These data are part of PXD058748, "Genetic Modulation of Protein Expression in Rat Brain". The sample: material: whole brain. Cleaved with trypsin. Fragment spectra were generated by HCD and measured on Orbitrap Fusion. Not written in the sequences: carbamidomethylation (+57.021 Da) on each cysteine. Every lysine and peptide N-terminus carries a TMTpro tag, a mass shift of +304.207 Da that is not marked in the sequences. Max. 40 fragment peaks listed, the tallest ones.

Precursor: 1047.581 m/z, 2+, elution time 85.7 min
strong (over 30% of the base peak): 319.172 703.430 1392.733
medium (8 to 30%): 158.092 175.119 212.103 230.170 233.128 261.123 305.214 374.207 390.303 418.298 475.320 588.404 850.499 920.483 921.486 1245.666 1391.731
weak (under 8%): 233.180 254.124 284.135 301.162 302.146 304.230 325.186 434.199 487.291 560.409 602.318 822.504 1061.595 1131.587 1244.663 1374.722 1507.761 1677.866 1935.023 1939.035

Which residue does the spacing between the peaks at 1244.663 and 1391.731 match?
gap=147.068; residue=phenylalanine (F); residue mass=147.068

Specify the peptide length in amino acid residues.
The peptide is 16 residues long.

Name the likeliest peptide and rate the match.
1) LGLDFPNLPYLIDGSR - 99%

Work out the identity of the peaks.
158.092 (y1-NH3), 175.119 (y1), 212.103 (int. PN), 233.128 (int. PY-CO), 261.123 (int. PY), 301.162 (y3-H2O), 302.146 (y3-NH3), 305.214 (intact tag), 319.172 (y3), 325.186 (int. PNL), 374.207 (int. LPY), 390.303 (a1), 418.298 (b1), 434.199 (y4), 475.320 (b2), 487.291 (int. LPYL), 560.409 (a3), 588.404 (b3), 602.318 (int. PYLID), 703.430 (b4), 822.504 (a5), 850.499 (b5), 920.483 (y8), 921.486 (y8 M+1), 1061.595 (b7), 1244.663 (y11), 1391.731 (y12)

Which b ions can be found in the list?
b1, b2, b3, b4, b5 and b7.

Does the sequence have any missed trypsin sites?
Zero missed sites.

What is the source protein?
Glutathione S-transferase Mu 1 (Gstm1, P04905), residues 53 to 68; it is shared, with other genes numbering 3.

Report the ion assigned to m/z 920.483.
The identity of the m/z 920.483 peak is y8: the last 8 residues (PYLIDGSR), charge 1+.